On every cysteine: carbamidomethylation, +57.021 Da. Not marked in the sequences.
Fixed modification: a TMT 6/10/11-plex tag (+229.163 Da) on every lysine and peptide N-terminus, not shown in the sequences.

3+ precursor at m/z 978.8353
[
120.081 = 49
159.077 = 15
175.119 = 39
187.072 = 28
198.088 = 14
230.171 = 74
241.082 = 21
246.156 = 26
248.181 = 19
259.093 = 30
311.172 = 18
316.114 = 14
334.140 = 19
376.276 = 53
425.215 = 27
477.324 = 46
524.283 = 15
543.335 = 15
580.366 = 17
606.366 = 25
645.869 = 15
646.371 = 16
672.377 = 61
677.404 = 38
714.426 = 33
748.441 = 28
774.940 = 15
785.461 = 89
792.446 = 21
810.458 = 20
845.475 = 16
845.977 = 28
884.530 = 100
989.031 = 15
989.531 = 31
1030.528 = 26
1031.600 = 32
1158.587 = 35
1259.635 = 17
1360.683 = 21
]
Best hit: LAEEIVFGEEEVTTGASNDLQQVAR (99%)
Mods: only the fixed ones; Calculated monoisotopic mass: 2933.4821 Da; Share of listed intensity explained: 61%; Species: Synechococcus elongatus; Measured neutral mass: 2933.484 Da; Order taken from the database: L1-E3, G8-V12, G15-A16, S17-D19, L20-V23
Peaks accounted for: 120.081 (immonium F), 159.077 (internal-TG), 175.119 (y1), 187.072 (internal-GE), 230.171 (intact tag), 241.082 (internal-EE-H2O), 246.156 (y2), 259.093 (internal-EE), 316.114 (internal-GEE), 334.140 (internal-FGE), 543.335 (b3), 672.377 (b4), 714.426 (y6), 785.461 (b5), 884.530 (b6), 1030.528 (y9), 1031.600 (b7), 1158.587 (y11), 1259.635 (y12), 1360.683 (y13)

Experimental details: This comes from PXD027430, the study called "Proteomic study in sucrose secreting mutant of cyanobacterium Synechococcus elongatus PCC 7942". organism=Synechococcus elongatus PCC 7942 = FACHB-805. Sample conditions: strain: PCC 7942. Protease for the digest: trypsin. Analysis was carried out on Q Exactive HF.